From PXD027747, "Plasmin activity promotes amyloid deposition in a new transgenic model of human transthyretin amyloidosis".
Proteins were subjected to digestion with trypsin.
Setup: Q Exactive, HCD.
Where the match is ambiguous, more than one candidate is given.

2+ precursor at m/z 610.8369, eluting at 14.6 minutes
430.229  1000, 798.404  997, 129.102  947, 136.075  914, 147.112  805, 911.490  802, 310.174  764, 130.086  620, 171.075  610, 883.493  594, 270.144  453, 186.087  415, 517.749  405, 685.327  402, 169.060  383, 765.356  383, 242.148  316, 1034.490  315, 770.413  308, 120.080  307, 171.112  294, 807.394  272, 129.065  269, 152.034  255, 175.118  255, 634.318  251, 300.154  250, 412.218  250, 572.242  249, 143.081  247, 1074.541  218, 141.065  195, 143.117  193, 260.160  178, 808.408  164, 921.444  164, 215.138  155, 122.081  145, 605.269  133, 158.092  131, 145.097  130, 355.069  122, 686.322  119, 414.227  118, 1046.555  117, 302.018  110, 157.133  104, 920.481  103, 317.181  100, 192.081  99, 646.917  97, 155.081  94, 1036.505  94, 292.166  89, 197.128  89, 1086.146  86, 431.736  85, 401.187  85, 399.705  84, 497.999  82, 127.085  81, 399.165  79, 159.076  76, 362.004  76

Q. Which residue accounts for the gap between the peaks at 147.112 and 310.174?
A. Here the gap is 163.062, a match for tyrosine (Y) with its residue mass of 163.063.

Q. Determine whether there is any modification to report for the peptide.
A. None to report.

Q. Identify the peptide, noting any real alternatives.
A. GRDNELLIYK [0.98]

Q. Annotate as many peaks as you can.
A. {"147.11": "y1 +K", "310.17": "y2 +Y", "572.24": "b5", "685.33": "b6 +L", "798.40": "b7 +L", "399.71": "b7++", "911.49": "b8 +I", "1074.54": "b9 +Y", "129.10": "y1-H2O", "130.09": "y1-NH3", "292.17": "y2-H2O", "770.41": "a7", "883.49": "a8", "1046.56": "a9", "136.08": "imm(Y)"}

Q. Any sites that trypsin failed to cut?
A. The missed-cleavage count is 1, with no cut after R2.